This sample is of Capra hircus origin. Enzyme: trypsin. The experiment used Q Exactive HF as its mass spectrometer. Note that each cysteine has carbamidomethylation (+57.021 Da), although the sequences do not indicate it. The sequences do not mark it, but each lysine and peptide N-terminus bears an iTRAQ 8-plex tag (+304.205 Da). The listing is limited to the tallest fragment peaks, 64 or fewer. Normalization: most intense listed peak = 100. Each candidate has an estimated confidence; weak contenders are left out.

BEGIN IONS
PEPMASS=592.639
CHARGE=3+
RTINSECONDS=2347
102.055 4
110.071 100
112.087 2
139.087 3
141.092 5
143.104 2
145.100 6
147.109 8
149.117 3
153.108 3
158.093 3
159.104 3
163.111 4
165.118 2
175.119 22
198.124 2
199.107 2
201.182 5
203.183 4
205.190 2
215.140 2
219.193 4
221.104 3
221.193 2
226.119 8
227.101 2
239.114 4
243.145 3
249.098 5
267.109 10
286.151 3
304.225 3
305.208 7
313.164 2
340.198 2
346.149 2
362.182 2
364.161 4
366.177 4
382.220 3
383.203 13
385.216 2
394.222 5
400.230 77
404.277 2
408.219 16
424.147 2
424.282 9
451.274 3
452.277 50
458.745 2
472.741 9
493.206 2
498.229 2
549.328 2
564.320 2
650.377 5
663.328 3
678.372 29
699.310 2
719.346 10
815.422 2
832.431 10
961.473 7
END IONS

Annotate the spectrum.
110.071,imm H
400.230,y3
452.277,b1
678.372,b3
175.119,y1
408.219,b4(2+)
383.203,y3-NH3
267.109,int. EH
832.431,y7
719.346,y6
424.282,a1
472.741,b5(2+)
226.119,int. PQ
961.473,y8
249.098,int. EH-H2O
650.377,a3
364.161,int. PEH
239.114,int. EH-CO
102.055,imm E
286.151,y2-NH3
382.220,y3-H2O
158.093,y1-NH3
227.101,int. PE
346.149,int. PEH-H2O
198.124,int. PQ-CO
549.328,b2
493.206,int. PEHE
199.107,int. PE-CO
112.087,imm R-NH3
815.422,b4
498.229,y4-NH3

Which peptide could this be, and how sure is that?
FPEHELGFDPQR
Certainty: 0.99
Alternatives: n/a

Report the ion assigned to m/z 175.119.
Ion y1 is the peak at m/z 175.119: the last residue (R), charge 1+.

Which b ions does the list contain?
b1, b2, b3, b4 and b5.